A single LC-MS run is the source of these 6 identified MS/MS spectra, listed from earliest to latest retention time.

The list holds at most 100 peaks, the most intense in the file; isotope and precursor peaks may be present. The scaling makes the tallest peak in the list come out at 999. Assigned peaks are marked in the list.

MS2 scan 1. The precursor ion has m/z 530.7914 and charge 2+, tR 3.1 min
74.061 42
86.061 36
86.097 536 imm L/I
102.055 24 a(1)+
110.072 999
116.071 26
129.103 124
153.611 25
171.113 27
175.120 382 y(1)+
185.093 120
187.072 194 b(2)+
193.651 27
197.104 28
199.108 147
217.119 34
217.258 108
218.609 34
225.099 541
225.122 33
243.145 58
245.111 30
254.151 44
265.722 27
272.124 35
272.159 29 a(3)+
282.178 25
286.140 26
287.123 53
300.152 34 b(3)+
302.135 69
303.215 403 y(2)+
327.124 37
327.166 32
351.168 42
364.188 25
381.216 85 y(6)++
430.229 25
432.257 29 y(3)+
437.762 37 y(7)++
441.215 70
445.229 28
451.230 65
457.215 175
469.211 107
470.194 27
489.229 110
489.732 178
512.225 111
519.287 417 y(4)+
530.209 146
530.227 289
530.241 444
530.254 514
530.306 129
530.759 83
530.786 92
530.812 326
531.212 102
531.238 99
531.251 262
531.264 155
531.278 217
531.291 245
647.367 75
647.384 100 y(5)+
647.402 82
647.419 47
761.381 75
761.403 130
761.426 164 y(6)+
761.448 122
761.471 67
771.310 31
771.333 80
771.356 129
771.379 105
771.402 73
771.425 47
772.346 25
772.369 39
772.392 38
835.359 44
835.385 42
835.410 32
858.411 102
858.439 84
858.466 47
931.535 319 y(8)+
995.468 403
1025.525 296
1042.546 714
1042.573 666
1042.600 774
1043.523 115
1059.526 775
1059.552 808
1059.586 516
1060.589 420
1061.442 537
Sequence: EGINKSEKR
Estimated probability: 99%
Close rivals: nothing close

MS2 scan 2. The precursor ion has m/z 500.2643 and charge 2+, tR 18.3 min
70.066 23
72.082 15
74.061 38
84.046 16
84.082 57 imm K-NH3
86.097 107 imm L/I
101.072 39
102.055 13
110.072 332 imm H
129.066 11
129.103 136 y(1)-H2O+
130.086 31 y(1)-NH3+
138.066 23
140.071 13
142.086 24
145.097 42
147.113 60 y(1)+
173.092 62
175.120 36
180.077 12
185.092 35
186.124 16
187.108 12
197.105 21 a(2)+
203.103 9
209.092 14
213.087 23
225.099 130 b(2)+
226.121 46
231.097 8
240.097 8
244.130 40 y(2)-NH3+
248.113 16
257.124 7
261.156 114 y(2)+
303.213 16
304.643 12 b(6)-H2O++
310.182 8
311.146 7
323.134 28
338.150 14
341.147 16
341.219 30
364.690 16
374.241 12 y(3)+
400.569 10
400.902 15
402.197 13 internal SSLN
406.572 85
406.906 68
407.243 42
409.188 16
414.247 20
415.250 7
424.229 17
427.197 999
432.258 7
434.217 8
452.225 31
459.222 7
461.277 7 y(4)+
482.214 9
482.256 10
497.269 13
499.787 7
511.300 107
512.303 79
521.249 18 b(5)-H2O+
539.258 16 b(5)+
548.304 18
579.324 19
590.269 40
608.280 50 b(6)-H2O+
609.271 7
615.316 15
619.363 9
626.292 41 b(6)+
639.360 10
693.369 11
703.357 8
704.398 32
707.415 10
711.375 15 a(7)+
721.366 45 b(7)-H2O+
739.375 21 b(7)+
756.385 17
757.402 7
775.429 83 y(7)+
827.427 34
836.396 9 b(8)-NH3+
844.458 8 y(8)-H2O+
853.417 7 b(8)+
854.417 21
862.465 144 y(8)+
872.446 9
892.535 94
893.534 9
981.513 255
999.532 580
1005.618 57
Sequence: HSSLNSLNK
Estimated probability: 99%
Close rivals: nothing close

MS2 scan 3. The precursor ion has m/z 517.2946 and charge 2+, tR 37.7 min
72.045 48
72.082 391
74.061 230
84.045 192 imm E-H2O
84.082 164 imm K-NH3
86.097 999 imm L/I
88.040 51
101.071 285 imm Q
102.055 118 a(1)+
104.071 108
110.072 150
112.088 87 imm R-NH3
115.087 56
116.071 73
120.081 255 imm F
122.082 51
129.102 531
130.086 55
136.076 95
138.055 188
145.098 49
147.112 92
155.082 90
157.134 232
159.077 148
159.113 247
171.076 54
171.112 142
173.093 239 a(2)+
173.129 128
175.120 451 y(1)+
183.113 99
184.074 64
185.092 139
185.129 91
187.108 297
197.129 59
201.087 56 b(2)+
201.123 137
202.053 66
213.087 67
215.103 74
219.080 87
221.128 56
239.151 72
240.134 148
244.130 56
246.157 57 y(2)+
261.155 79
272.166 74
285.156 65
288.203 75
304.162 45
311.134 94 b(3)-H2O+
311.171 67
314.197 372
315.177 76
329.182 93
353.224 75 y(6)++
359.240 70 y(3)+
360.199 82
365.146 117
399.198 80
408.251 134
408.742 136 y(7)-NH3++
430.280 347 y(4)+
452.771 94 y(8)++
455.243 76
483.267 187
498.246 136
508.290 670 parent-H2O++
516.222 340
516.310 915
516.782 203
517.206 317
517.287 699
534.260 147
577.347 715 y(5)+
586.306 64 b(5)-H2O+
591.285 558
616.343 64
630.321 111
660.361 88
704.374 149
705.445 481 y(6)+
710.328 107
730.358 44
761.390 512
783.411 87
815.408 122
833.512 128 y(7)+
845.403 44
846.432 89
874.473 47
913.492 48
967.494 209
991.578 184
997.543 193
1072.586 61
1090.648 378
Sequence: EAQKFALAR
Estimated probability: 99%
Close rivals: nothing close

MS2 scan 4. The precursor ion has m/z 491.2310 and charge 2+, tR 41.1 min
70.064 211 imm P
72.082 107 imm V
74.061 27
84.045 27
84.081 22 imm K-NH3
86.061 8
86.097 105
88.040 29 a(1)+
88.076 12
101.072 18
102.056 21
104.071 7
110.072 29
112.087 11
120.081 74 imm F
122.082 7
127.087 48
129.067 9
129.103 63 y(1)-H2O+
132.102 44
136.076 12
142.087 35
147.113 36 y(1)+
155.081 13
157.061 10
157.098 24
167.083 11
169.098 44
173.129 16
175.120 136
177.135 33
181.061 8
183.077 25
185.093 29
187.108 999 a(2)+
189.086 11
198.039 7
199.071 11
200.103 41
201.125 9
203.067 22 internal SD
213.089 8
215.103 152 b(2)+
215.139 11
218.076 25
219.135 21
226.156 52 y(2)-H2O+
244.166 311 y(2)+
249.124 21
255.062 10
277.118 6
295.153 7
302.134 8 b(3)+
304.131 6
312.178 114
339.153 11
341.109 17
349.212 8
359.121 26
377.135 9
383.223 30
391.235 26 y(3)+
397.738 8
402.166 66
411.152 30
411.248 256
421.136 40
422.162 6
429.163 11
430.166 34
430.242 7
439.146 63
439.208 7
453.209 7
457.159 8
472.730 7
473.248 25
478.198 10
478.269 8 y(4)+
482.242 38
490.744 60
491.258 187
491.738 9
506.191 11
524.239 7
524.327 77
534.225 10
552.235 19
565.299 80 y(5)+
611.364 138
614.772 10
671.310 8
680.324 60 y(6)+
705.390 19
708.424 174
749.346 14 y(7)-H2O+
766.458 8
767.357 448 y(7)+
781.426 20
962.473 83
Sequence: DVSDSSFPK
Estimated probability: 99%
Close rivals: nothing close

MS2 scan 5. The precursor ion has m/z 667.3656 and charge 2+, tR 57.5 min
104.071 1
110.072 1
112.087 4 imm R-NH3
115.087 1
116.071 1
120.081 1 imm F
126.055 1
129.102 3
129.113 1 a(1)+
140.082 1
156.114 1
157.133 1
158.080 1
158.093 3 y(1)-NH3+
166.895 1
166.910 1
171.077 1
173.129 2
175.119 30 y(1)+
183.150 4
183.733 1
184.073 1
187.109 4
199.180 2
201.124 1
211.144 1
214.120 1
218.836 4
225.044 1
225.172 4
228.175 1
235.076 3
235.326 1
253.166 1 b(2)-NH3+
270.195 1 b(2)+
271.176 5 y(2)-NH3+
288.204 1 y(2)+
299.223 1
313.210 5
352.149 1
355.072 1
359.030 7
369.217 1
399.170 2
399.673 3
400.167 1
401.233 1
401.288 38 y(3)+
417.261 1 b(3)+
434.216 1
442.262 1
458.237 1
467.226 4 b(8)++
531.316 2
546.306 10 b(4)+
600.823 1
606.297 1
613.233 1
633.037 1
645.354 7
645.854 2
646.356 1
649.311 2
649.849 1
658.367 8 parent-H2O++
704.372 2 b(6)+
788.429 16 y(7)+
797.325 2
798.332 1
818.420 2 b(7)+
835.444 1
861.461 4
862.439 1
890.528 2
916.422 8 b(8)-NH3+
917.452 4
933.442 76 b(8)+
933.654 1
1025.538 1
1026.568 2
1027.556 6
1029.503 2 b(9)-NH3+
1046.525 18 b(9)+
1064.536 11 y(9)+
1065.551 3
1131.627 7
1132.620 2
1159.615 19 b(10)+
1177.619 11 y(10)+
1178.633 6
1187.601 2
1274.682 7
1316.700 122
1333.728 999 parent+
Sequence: RIFEGTNDILR
Estimated probability: 99%
Close rivals: nothing close

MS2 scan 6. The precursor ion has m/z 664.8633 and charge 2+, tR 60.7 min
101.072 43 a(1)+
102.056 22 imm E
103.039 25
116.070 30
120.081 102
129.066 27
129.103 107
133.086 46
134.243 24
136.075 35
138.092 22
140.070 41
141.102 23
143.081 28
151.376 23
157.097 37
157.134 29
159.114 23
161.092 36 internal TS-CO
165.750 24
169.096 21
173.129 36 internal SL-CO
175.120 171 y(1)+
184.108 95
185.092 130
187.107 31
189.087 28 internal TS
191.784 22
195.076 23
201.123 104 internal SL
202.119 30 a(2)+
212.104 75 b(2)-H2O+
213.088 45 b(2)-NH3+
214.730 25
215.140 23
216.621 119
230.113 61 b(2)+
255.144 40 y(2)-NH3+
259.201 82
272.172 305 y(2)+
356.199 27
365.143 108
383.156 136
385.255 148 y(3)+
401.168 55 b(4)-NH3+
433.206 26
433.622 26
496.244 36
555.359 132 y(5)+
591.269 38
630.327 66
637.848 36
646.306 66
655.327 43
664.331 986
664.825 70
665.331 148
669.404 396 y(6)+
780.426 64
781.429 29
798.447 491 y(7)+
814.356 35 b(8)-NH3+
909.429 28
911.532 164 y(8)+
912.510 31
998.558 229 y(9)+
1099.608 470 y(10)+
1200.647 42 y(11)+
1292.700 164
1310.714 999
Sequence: QTTSLENGIIPR
Estimated probability: 99%
Close rivals: nothing close

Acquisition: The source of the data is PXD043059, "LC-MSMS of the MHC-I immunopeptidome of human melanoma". Sample from Homo sapiens. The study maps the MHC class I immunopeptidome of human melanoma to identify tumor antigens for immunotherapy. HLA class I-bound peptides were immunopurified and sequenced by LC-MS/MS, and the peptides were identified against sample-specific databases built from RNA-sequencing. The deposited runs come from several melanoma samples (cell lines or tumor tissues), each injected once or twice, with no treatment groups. The sample: extract: MHC class I immunoprecipitated peptides. The experiment did not involve protease digestion of the sample. MS used: orbitrap.